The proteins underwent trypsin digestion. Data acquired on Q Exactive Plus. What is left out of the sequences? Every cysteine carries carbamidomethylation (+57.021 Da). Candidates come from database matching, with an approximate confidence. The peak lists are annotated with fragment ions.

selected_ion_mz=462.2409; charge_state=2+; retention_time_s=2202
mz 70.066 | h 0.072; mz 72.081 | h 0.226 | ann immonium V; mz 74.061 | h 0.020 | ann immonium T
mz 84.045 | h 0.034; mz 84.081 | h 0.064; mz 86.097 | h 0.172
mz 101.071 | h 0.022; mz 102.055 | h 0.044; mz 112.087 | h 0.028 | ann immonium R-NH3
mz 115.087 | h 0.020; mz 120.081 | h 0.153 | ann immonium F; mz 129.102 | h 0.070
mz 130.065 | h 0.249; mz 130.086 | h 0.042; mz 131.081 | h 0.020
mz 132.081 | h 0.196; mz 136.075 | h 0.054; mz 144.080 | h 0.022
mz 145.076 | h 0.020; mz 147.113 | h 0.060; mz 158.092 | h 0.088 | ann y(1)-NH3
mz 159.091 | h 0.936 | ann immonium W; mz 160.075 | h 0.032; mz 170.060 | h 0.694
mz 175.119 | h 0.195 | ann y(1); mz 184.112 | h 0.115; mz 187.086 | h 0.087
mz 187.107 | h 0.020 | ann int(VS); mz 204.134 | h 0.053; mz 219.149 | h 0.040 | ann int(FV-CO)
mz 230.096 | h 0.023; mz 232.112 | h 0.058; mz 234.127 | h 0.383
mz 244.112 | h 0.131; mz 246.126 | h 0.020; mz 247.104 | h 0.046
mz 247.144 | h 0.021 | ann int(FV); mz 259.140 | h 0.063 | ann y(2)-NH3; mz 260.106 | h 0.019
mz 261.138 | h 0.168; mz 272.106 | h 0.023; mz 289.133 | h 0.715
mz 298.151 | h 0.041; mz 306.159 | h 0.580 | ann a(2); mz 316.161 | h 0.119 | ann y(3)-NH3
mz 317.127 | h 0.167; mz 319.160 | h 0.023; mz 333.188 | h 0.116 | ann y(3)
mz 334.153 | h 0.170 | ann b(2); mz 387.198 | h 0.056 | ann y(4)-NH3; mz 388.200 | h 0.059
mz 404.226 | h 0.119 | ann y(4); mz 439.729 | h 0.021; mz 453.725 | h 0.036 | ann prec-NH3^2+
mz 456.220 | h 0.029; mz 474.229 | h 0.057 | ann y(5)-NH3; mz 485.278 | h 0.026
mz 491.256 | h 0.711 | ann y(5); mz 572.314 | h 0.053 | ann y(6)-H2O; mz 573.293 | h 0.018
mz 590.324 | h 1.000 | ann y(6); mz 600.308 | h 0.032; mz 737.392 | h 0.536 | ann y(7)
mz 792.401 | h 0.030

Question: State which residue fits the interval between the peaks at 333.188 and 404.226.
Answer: Here the gap is 71.038, a match for alanine (A) with its residue mass of 71.037.

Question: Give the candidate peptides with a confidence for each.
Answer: WFVSAGTR [99%]

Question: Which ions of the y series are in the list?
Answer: y1, y3, y4, y5, y6 and y7.

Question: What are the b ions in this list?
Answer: b2.

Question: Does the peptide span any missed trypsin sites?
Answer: Missed cleavages: none.

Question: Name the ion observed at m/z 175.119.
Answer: The ion at m/z 175.119 is y(1), corresponding to the last residue (R), charge 1+.